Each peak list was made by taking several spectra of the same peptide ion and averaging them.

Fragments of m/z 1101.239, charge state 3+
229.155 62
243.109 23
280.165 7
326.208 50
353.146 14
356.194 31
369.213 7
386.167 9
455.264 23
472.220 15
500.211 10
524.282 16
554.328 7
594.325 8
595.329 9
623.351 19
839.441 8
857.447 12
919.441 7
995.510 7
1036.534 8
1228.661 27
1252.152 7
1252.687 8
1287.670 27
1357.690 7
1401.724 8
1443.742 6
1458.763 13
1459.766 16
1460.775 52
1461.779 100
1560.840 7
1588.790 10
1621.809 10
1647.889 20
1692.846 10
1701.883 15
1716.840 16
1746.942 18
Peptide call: VNGQTGELTLLVDEAELAAREPHIPDLSASR
Confidence: toss-up, 60%
Also possible: none of these, toss-up, 40%
Explained peaks: 995.510 -> y9 | 1252.152 -> y23(2+) | 1401.724 -> y26(2+) +GEL | 1443.742 -> y27-NH3(2+)

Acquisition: The sample material stems from Escherichia coli. The fragments were produced by HCD.